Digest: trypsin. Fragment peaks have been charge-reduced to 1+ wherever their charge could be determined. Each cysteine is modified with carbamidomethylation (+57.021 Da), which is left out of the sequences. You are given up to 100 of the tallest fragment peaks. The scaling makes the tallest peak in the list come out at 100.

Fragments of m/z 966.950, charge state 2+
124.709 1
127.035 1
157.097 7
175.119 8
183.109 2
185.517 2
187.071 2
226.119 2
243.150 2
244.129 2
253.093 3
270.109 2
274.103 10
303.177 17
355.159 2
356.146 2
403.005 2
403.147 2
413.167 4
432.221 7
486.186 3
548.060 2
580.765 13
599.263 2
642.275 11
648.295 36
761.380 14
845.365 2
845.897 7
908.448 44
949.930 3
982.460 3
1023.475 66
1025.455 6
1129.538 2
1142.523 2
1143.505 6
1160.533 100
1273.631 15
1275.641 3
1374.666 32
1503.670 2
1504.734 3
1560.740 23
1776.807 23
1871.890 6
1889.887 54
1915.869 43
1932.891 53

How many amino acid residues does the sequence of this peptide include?
It has 16 residues.

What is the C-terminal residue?
The residue is arginine (R).

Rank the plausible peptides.
(carb)-LSEGETLHDFISEEQR
Match confidence: 0.90
Other contenders: none close

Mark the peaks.
175.119 → y1
303.177 → y2
432.221 → y3
648.295 → y5
761.380 → y6
908.448 → y7
1023.475 → y8
1160.533 → y9
580.765 → y9++
1374.666 → y11
1560.740 → y13
1776.807 → y15
157.097 → b1
244.129 → b2
1025.455 → b9
1142.523 → y9-H2O
1143.505 → y9-NH3
226.119 → b2-H2O
355.159 → b3-H2O
642.275 → b6-H2O
1932.891 → parent
187.071 → int EG
253.093 → int HD
274.103 → int SEG
403.147 → int SEGE

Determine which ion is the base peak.
That peak, m/z 1160.533, is y9: the last 9 residues (HDFISEEQR), charge 1+.